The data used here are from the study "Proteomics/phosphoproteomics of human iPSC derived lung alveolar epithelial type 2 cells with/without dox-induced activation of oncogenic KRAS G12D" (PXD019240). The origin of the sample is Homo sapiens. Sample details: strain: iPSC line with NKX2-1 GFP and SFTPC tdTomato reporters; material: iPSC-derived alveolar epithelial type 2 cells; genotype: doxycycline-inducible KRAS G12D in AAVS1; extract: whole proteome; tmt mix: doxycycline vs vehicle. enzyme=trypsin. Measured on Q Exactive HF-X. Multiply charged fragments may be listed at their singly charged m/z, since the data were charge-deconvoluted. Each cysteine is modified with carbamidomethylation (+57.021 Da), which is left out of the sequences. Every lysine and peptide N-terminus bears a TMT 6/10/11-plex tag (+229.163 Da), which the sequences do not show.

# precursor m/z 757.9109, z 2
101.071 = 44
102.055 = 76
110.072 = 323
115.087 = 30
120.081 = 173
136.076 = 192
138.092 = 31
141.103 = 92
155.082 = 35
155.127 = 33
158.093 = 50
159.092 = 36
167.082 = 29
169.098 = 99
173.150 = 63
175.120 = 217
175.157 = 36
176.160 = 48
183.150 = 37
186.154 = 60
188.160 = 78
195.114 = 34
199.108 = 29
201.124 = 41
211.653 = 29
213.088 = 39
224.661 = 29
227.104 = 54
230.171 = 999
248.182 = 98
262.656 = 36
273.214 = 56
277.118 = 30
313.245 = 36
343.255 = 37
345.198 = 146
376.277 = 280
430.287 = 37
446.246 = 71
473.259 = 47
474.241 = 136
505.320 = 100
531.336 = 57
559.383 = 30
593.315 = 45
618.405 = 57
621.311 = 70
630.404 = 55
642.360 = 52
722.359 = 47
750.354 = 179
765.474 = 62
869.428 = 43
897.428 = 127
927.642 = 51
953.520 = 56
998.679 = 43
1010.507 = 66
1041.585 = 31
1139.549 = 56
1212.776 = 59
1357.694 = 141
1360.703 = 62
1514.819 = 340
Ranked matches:
1) DEFEFLEK | 99%
Mods: only the fixed ones | Precursor error: +0.2 ppm | Share of listed intensity explained: 53% | Bonds covered: 7 of 7 | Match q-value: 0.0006 | Organism: Homo sapiens | Measured neutral mass: 1513.807 Da | Residues the ladder does not order: none
Identified fragments: immonium E 102.055 | immonium F 120.081 | cleaved tag 230.171 | b1 345.198 | y1 376.277 | a2 446.246 | b2 474.241 | y2 505.320 | a3 593.315 | y3 618.405 | b3 621.311 | a4 722.359 | b4 750.354 | y4 765.474 | a5 869.428 | b5 897.428 | b6 1010.507 | y6 1041.585 | b7 1139.549 | precursor 1514.819